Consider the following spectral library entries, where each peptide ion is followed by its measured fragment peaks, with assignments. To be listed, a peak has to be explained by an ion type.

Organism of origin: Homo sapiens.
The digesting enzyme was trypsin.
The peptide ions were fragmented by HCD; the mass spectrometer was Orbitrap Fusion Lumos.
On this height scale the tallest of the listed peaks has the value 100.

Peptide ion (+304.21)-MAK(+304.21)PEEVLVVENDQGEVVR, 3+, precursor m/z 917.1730
175.119 | 28 = y1;
305.214 | 19 = cleaved tag;
436.255 | 29 = b1;
470.301 | 59 = b3++;
507.292 | 18 = b2;
583.349 | 20 = b5++;
647.870 | 59 = b6++;
687.378 | 74 = y6;
697.404 | 71 = b7++;
753.946 | 89 = b8++;
803.480 | 50 = b9++;
853.015 | 16 = b10++;
853.516 | 19 = b10++ M+1;
911.503 | 23 = prec-NH3+++;
939.594 | 13 = b3;
1045.490 | 47 = y9;
1144.558 | 71 = y10;
1243.627 | 47 = y11;
1356.711 | 37 = y12;
1357.715 | 41 = y12 M+1;
1455.778 | 19 = y13;
1456.783 | 21 = y13 M+1;
1584.821 | 14 = y14;
1585.823 | 16 = y14 M+1;
1810.916 | 63 = y16;
1811.919 | 100 = y16 M+1
Assignment confidence: 0.99

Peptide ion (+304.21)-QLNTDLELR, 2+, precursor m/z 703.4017
158.092 | 6 = y1-NH3;
175.119 | 39 = y1;
271.177 | 12 = y2-NH3;
288.203 | 77 = y2;
305.215 | 6 = cleaved tag;
433.274 | 30 = b1;
530.330 | 100 = y4;
546.358 | 16 = b2;
660.401 | 14 = b3;
694.398 | 8 = prec-H2O++;
694.890 | 15 = prec-NH3++;
761.449 | 6 = b4;
860.447 | 15 = y7;
876.475 | 71 = b5;
973.530 | 25 = y8;
989.558 | 15 = b6;
1101.585 | 10 = b7-NH3;
1118.601 | 43 = b7
Assignment confidence: 0.99

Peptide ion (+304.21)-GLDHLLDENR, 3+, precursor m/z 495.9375
110.072 | 62 = Imm-H;
158.093 | 2 = y1-NH3;
175.119 | 9 = y1;
223.155 | 3 = internal-HL-CO;
225.098 | 3 = internal-DH-CO;
251.150 | 3 = internal-HL;
253.093 | 3 = internal-DH;
272.136 | 7 = y2-NH3;
289.162 | 20 = y2;
355.202 | 6 = b4-H2O++;
362.236 | 5 = b1;
364.207 | 42 = b4++;
400.194 | 2 = y3-H2O;
401.178 | 3 = y3-NH3;
418.205 | 25 = y3;
420.749 | 4 = b5++;
447.326 | 2 = a2;
448.733 | 4 = y7++;
475.321 | 9 = b2;
516.205 | 3 = y4-NH3;
533.232 | 24 = y4;
534.805 | 4 = b7++;
590.347 | 100 = b3;
629.289 | 3 = y5-NH3;
646.315 | 63 = y5;
699.411 | 4 = a4;
709.396 | 3 = b4-H2O;
727.406 | 12 = b4;
759.399 | 36 = y6;
896.458 | 7 = y7;
1011.484 | 4 = y8
Assignment confidence: 0.99

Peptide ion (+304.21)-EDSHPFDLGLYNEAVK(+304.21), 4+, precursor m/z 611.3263
136.076 | 46 = Imm-Y;
226.082 | 9 = internal-NE-H2O;
244.093 | 11 = internal-NE;
278.113 | 9 = internal-YN;
305.214 | 5 = cleaved tag;
360.155 | 7 = internal-PFD;
387.191 | 7 = b4++;
451.320 | 100 = y1;
530.261 | 4 = internal-PFDLG;
549.284 | 12 = b2;
550.389 | 53 = y2;
566.766 | 24 = b7++;
567.267 | 30 = b7++ M+1;
621.426 | 19 = y3;
623.307 | 11 = b8++;
623.809 | 13 = b8++ M+1;
636.317 | 6 = b3;
651.818 | 61 = b9++;
652.320 | 92 = b9++ M+1;
708.360 | 32 = b10++;
745.380 | 7 = a4;
773.375 | 29 = b4;
789.892 | 6 = b11++
Assignment confidence: 0.99